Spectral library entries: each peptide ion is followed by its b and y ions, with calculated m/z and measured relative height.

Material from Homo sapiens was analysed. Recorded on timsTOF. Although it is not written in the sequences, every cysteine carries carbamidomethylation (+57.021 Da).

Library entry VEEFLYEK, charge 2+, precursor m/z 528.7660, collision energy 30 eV
229.118 9359 (b2); 276.155 6806 (y2); 358.161 7978 (b3); 439.219 9999 (y3)
552.303 7553 (y4); 699.371 3086 (y5); 828.414 4575 (y6); 910.419 5214 (b7)
957.456 3618 (y7)

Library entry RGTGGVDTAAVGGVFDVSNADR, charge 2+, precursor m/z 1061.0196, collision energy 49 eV
528.289 4650 (b6); 643.316 9687 (b7); 661.326 9999 (y6); 815.401 698 (b9)
886.438 3488 (b10); 985.506 2790 (b11); 1099.549 5039 (b13); 1377.676 2868 (y14)
1478.723 6122 (y15)

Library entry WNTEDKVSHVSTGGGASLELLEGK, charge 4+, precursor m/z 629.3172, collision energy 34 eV
280.176 9999 (y5²⁺); 301.130 3000 (b2); 333.177 5146 (y3); 402.177 2444 (b3)
446.261 1741 (y4); 531.220 407 (b4); 559.345 5849 (y5); 565.806 1482 (y12²⁺)
598.788 2888 (b10²⁺); 616.330 1185 (y13²⁺); 642.304 3852 (b11²⁺); 688.388 7221 (y6)
721.339 1593 (b13²⁺); 749.850 2185 (b14²⁺); 778.360 3296 (b15²⁺); 801.472 1999 (y7)
813.879 4406 (b16²⁺); 857.395 2888 (b17²⁺); 888.504 1704 (y8); 959.541 1000 (y9)
960.442 333 (b8); 1016.562 2370 (y10); 1097.501 1111 (b9); 1130.605 889 (y12)
1196.569 1629 (b10)

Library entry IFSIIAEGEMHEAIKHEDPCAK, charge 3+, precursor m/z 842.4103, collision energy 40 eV
261.160 1778 (b2); 348.192 6562 (b3); 360.155 4602 (y6²⁺); 428.685 5644 (y7²⁺)
461.276 3435 (b4); 475.233 4785 (y4); 584.793 3925 (y10²⁺); 649.314 5829 (y11²⁺)
717.843 3742 (y12²⁺); 719.303 2086 (y6); 783.364 4724 (y13²⁺); 831.461 4172 (b8)
835.435 2208 (b15²⁺); 856.362 5151 (y7); 876.396 9999 (y15²⁺); 940.917 4785 (y16²⁺)
960.504 3681 (b9); 976.435 2822 (y17²⁺); 1025.999 6933 (b18²⁺); 1032.978 4785 (y18²⁺)
1089.520 7177 (y19²⁺); 1133.036 3435 (y20²⁺); 1206.570 3496 (y21²⁺)

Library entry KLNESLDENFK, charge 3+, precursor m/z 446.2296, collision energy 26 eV
522.254 5248 (b9²⁺); 537.267 4812 (y4); 548.251 3750 (y9²⁺); 572.304 2812 (b5)
652.294 9999 (y5); 685.388 1500 (b6); 765.378 9189 (y6)

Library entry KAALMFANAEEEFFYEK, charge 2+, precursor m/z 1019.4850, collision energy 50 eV
271.176 9999 (b3); 439.219 4028 (y3); 515.301 7914 (b5); 586.287 9721 (y4)
733.356 2639 (y5); 733.407 6386 (b7); 862.398 3750 (y6); 1047.529 6113 (b10)
1191.521 6386 (y9); 1305.563 4721 (y10); 1305.614 7914 (b12); 1376.600 9164 (y11)
1523.669 2778 (y12)

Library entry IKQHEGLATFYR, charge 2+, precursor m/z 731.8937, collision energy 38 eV
370.245 5346 (b3); 507.304 5346 (b4); 636.346 7128 (b5); 657.336 8417 (y5)
693.368 9701 (b6); 806.452 6733 (b7); 827.441 9999 (y7); 956.484 2178 (y8)
1093.542 5346 (y9)

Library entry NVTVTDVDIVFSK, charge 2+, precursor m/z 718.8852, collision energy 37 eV
315.166 9999 (b3); 480.282 4216 (y4); 593.366 4018 (y5); 708.393 8432 (y6)
922.488 5000 (y8); 1023.536 4606 (y9)

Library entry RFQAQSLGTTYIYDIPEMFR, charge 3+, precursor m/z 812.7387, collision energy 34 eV
322.187 3132 (y2); 340.165 600 (y5²⁺); 416.227 3733 (b7²⁺); 453.228 666 (y3)
454.221 4733 (y7²⁺); 627.317 9999 (b11²⁺); 631.331 3401 (b5); 679.323 5668 (y5)
683.859 6000 (b12²⁺); 718.363 3601 (b6); 765.391 3933 (b13²⁺); 792.407 5864 (y6)
803.385 5200 (y13²⁺); 822.904 1333 (b14²⁺); 831.447 2866 (b7); 888.469 2800 (b8)
907.434 3401 (y7); 989.516 600 (b9); 992.494 3798 (b17²⁺); 1070.498 1800 (y8)
1090.564 3601 (b10); 1183.582 6132 (y9); 1253.627 5331 (b11)

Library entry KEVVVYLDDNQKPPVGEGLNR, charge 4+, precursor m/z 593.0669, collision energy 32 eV
456.282 2827 (b4); 459.267 9848 (y4); 469.756 2778 (y9²⁺); 533.804 1111 (y10²⁺)
555.350 2070 (b5); 588.310 454 (y5); 645.331 8031 (y6); 652.330 1262 (b11²⁺)
718.413 9999 (b6); 744.400 2727 (y7); 769.882 2727 (y14²⁺); 826.424 3989 (y15²⁺)
831.497 2676 (b7); 841.453 3332 (y8); 907.955 2929 (y16²⁺); 938.505 4091 (y9)
1303.653 3383 (b11)

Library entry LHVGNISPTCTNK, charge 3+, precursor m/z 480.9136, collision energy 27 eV
251.150 4060 (b2); 261.156 4497 (y2); 350.219 4018 (b3); 360.671 5981 (y6²⁺)
362.203 3274 (y3); 407.240 3361 (b4); 521.283 8691 (b5); 522.234 2140 (y4)
623.282 4804 (y5); 634.367 6679 (b6); 720.334 9999 (y6); 721.399 3056 (b7)
807.367 5239 (y7); 920.451 2314 (y8)